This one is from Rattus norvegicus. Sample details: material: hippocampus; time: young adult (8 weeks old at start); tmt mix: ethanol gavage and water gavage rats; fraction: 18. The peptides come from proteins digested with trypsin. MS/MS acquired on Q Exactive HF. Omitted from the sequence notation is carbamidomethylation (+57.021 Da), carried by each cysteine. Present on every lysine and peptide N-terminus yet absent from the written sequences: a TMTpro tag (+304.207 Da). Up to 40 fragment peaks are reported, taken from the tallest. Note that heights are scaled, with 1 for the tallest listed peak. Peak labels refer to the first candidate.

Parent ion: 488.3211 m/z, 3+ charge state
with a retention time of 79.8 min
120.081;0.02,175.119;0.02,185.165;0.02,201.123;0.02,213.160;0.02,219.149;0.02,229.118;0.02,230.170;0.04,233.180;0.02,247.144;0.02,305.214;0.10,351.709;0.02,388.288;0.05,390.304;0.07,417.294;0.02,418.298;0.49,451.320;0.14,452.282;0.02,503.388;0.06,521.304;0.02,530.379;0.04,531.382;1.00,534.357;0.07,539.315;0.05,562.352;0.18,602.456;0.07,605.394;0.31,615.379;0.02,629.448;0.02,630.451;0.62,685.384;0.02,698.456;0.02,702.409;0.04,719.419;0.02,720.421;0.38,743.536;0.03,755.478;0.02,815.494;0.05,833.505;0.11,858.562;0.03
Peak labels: 451.32 [y1], 534.36 [y2], 605.39 [y3], 720.42 [y4], 833.51 [y5], 418.30 [b1], 531.38 [b2], 630.45 [b3], 743.54 [b4], 858.56 [b5], 702.41 [y4-H2O], 351.71 [y4-H2O^2], 815.49 [y5-H2O], 390.30 [a1], 503.39 [a2], 602.46 [a3], 185.17 [int(LV-CO)], 201.12 [int(LD-CO)], 213.16 [int(LV)], 229.12 [int(LD)], 305.21 [whole tag]
First choice: LLVLDAT[-18.0106]K (fairly confident, 90%)
Chemical formula: C56[13C]14H121N11[15N]4O17
Theoretical neutral mass: 1461.9416 Da
Intensity explained: 85%
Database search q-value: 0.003
From protein: 3-phosphoinositide-dependent protein kinase 1 (Pdpk1, O55173)
Position in protein: 319-326
Observed mass: 1461.941 Da